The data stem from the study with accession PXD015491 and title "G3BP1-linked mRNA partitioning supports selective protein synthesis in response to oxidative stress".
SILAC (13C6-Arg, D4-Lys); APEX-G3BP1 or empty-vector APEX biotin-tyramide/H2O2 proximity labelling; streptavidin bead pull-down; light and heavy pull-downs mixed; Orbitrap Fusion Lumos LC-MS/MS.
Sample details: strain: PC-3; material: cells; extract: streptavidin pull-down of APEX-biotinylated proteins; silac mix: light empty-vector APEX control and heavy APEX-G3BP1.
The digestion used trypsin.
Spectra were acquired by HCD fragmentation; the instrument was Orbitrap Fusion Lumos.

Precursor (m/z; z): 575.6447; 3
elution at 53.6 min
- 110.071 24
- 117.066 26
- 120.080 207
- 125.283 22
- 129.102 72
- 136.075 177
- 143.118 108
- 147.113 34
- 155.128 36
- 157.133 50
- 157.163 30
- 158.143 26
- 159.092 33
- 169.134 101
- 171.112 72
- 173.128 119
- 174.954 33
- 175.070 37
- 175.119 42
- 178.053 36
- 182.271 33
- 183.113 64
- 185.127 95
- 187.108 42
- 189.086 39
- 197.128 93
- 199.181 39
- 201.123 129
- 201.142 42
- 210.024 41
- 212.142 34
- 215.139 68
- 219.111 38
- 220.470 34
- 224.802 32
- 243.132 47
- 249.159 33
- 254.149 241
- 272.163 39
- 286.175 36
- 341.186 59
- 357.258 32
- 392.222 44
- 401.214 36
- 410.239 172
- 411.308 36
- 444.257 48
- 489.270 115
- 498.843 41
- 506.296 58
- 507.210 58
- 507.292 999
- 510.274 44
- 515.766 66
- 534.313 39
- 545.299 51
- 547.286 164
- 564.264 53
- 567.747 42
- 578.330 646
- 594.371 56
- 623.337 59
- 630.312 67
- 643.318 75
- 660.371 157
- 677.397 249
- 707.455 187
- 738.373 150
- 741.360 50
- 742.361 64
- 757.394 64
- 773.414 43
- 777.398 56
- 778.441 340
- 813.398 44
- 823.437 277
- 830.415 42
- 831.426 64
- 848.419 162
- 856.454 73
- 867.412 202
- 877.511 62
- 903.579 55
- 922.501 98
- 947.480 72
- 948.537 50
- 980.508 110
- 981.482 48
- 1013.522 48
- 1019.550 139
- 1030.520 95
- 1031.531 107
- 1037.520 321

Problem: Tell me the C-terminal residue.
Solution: R, arginine.

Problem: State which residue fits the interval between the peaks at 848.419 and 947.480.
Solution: The gap amounts to 99.061; the matching residue is valine (V) at residue mass 99.068.

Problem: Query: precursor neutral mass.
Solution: The calculation (m/z − 1.00728) × 3 returns 1723.912 Da.

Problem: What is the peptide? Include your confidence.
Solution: SSGPTSLFAVTVAPPGAR(+10)
Match confidence: almost certain

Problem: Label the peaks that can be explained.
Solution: y(1)+ (185.13), y(4)+ (410.24), y(5)+ (507.29), y(5)++ (254.15), y(6)+ (578.33), y(7)+ (677.40), y(8)+ (778.44), y(9)+ (877.51), y(10)+ (948.54), b(2)+ (175.07), b(7)+ (630.31), b(9)+ (848.42), b(10)+ (947.48), y(7)-NH3+ (660.37), b(9)-H2O+ (830.42), b(11)-H2O+ (1030.52), int(AV-CO) (143.12), int(AV) (171.11), int(SL-CO) (173.13), int(SL-H2O) (183.11), int(TS) (189.09), int(SL) (201.12), int(FA) (219.11), int(AVT) (272.16), immonium F (120.08), b(11)-H2O+ isotope (1031.53)

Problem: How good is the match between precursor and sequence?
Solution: A theoretical m/z of 575.6450 puts the error at -0.6 ppm.

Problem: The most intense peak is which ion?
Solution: m/z: 507.292 | Ion: y(5)+ | Description: the last 5 residues (PPGAR), charge 1+

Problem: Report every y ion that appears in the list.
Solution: y1, y4, y5, y6, y7, y8, y9 and y10.